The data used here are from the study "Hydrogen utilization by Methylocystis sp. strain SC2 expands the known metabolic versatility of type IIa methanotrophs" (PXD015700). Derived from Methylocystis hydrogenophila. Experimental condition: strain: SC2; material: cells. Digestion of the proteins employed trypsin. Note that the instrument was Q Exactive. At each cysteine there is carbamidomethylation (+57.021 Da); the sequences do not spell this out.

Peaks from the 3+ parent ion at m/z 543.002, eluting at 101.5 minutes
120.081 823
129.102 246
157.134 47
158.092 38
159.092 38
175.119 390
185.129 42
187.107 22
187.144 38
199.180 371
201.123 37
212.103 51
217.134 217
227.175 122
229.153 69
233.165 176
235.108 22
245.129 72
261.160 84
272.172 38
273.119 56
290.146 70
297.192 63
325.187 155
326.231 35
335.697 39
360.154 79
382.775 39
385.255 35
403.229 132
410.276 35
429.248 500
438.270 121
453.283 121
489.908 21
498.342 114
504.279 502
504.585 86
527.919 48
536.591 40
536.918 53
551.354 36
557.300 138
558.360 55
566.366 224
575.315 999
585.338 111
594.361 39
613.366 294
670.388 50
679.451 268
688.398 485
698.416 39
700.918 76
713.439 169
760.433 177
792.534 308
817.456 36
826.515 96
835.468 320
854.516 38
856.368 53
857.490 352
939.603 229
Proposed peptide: LLKPGGLLFLATIDR (0.99)
Formula: C77H131N19O19; Explained intensity: 65%; Cleavages seen: 10 of 14; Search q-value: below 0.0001; From protein: Ubiquinone biosynthesis O-methyltransferase (ubiG, A0ABX6END4); Neutral mass: 1625.984 Da; Order taken from the database: K3-G6
Peak labels:
ion	m/z
imm. F	120.08
int. LA-CO	157.13
y_1-NH3	158.09
y_1	175.12
int. LA	185.13
a_2	199.18
int. PGG	212.10
b_2	227.18
int. LF-CO	233.17
int. LF	261.16
y_2-NH3	273.12
y_2	290.15
int. PGGL	325.19
y_6-H2O^2	335.70
y_3	403.23
int. PGGLL	438.27
y_4	504.28
y_5-H2O	557.30
b_6	566.37
y_5	575.32
int. PGGLLF	585.34
y_6-H2O	670.39
b_7	679.45
y_6	688.40
y_13^2	700.92
b_8	792.53
y_7-H2O	817.46
y_7	835.47
b_9	939.60
Looks chimeric with: LIPFDILPR, 2+, precursor 542.33. Ions: y_2 272.17, y_3 385.26, y_4 498.34, y_5 613.37, y_6 760.43, y_7 857.49